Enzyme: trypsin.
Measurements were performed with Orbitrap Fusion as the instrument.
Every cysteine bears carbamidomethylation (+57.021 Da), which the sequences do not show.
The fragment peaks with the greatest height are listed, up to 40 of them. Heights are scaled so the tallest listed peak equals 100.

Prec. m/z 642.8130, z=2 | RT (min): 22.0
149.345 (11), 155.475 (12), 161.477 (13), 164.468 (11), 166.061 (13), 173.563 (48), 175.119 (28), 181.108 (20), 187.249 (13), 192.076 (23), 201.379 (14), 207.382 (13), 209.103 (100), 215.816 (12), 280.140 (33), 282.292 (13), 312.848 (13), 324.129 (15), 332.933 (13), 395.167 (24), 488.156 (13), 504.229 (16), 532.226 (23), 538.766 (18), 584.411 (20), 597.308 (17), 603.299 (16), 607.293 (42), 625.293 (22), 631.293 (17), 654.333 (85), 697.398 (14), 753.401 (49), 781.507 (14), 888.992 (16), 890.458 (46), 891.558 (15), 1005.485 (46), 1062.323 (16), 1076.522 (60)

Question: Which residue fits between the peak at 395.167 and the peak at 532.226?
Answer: The interval measures 137.059 and matches histidine (H), residue mass 137.059.

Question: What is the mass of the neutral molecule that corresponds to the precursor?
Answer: First m/z − 1.00728, then × 2: 1283.611 Da.

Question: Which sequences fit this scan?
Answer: AHADHVGHGLDR
Certainty: 0.99

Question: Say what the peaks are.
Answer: 175.119 -> y1, 181.108 -> a2, 209.103 -> b2, 280.140 -> b3, 324.129 -> int HAD, 395.167 -> b4, 504.229 -> a5, 532.226 -> b5, 538.766 -> y10++, 597.308 -> y5, 603.299 -> a6, 607.293 -> y11++, 631.293 -> b6, 654.333 -> y6, 753.401 -> y7, 890.458 -> y8, 1005.485 -> y9, 1076.522 -> y10

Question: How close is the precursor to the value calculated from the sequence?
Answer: Theoretical m/z 642.8132; mass error -0.4 ppm.